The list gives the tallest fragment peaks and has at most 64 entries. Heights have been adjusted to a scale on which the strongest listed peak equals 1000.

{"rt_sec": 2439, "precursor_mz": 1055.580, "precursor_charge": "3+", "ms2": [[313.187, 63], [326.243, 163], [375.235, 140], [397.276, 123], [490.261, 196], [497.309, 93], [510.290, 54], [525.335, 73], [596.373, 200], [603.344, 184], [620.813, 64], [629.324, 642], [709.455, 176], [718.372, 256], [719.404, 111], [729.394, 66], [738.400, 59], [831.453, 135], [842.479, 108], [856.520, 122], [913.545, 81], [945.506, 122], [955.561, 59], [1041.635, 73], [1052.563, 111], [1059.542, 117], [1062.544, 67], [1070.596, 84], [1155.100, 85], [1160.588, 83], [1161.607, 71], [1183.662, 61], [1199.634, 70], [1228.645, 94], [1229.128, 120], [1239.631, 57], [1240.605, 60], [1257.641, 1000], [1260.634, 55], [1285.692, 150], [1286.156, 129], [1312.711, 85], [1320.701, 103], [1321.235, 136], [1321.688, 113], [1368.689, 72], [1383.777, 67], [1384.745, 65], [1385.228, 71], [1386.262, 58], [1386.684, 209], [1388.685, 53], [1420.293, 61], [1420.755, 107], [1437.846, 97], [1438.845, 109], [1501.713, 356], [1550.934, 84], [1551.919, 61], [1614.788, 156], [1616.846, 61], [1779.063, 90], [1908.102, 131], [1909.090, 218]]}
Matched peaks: LAQ internal = 313.187; b3 = 326.243; y3 = 375.235; b4 = 397.276; y4 = 490.261; PEGLL internal = 510.290; b5 = 525.335; b6 = 596.373; y5 = 603.344; y11-17(2+) = 620.813; y11(2+) = 629.324; b7 = 709.455; y6 = 718.372; y7 = 831.453; b8 = 856.520; b9 = 913.545; y8 = 945.506; b10 = 1041.635; y9 = 1059.542; y19(2+) = 1062.544; y21(2+) = 1155.100; y10 = 1160.588; y22(2+) = 1228.645; y11-18 = 1239.631; y11-17 = 1240.605; y11 = 1257.641; y24(2+) = 1320.701; y12-18 = 1368.689; y25(2+) = 1384.745; y12 = 1386.684; b14 = 1437.846; b14 13C = 1438.845; y13 = 1501.713; b15 = 1550.934; y14 = 1614.788; b17 = 1779.063; b18 = 1908.102; b18 13C = 1909.090
Peptide call: VLLAQALFGKPEGLLLDEPTNNLDIDSIR
P(correct): 99%
PTMs: none
Monoisotopic mass: 3163.7129 Da
Matched intensity: 73%
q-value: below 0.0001
Protein: Probable ATP-binding protein YbiT (MXAN_4586, Q1D3L9)
Position in protein: 162-190
Measured neutral mass: 3163.718 Da
Residues the ladder does not order: V1-L3, P11-L14, S27-R29

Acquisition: Derived from Myxococcus xanthus DK 1622. Conditions of this sample: strain: DK1622 background; material: cells. For digestion, trypsin was used. The measurements used Orbitrap Exploris 480 as the mass spectrometer and HCD for fragmentation.